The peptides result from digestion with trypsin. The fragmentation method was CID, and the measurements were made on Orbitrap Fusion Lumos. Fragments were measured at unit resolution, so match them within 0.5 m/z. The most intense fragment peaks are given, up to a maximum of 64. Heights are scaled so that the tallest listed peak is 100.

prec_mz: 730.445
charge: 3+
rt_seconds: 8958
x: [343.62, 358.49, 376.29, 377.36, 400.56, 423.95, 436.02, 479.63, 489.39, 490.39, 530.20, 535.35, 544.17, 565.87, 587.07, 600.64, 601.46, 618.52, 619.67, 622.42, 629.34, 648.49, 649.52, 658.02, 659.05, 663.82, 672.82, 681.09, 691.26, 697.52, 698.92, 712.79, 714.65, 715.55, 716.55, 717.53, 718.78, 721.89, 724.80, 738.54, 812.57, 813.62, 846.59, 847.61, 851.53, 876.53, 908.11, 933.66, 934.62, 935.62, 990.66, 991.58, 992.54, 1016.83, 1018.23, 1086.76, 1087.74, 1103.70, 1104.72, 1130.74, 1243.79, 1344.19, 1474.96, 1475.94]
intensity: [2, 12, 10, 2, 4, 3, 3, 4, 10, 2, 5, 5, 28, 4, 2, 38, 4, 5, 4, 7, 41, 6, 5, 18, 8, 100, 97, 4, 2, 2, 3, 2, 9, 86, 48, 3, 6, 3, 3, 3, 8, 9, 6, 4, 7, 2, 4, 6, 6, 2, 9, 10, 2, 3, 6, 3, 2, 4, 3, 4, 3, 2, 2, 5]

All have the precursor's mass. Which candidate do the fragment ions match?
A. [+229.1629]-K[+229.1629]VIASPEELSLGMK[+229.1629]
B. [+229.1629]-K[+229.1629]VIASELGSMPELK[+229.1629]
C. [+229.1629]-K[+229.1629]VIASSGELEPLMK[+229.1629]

Final answer: B, [+229.1629]-K[+229.1629]VIASELGSMPELK[+229.1629]. Matches (b and y ions) = 7 for A, 22 for B and 11 for C.

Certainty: 0.99
Peaks accounted for: y1 at 376.29, y2 at 489.39, y3 at 618.52, y4 at 715.55, y4^2+ at 358.49, y5 at 846.59, y5^2+ at 423.95, y6 at 933.66, y7 at 990.66, y8 at 1103.70, b3^2+ at 400.56, b4^2+ at 436.02, b6 at 1086.76, b6^2+ at 544.17, b7^2+ at 600.64, b8^2+ at 629.34, b9^2+ at 672.82, b10 at 1474.96, y1 13C at 377.36, y2 13C at 490.39, y4 13C at 716.55, y5 13C at 847.61, b6 13C at 1087.74, y8 13C at 1104.72